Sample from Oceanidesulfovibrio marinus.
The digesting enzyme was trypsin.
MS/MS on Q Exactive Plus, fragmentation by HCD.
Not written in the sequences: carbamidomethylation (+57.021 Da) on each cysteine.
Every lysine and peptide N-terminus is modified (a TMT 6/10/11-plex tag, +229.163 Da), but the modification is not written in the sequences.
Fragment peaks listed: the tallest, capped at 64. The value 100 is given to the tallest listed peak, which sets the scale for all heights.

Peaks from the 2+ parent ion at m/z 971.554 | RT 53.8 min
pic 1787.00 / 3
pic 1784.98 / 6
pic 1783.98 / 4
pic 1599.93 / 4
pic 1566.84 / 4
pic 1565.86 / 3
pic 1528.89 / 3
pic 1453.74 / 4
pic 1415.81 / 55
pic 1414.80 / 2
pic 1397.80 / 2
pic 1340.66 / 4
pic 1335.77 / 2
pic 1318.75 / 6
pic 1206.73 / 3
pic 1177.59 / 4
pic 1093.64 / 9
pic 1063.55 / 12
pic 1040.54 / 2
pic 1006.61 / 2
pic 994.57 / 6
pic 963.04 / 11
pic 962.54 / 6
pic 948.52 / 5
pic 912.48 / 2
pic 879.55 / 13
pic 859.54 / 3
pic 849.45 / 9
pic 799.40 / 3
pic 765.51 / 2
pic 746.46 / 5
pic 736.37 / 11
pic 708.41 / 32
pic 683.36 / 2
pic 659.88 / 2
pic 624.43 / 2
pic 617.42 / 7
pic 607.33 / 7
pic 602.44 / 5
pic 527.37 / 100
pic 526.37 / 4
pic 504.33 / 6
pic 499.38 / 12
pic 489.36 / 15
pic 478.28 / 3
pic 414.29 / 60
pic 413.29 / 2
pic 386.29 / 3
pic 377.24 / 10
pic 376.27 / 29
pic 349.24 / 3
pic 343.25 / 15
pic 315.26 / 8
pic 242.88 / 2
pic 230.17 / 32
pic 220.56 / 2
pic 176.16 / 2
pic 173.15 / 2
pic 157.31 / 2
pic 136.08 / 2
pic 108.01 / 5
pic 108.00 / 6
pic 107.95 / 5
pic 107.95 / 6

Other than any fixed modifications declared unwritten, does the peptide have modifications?
None to report.

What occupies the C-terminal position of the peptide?
Lysine (K)

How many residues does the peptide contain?
Its length is 12 residues.

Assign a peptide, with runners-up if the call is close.
FTEEIVDNYILK
Est. probability: 99%

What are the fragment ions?
136.08 is imm(Y) | 230.17 is cleaved tag | 349.24 is a1 | 376.27 is y1 | 377.24 is b1 | 478.28 is b2 | 489.36 is y2 | 602.44 is y3 | 607.33 is b3 | 659.88 is y9-NH3(2+) | 736.37 is b4 | 765.51 is y4 | 849.45 is b5 | 879.55 is y5 | 948.52 is b6 | 962.54 is precursor-H2O(2+) | 963.04 is precursor-NH3(2+) | 994.57 is y6 | 1063.55 is b7 | 1093.64 is y7 | 1177.59 is b8 | 1206.73 is y8 | 1318.75 is y9-NH3 | 1335.77 is y9 | 1340.66 is b9 | 1453.74 is b10 | 1565.86 is y11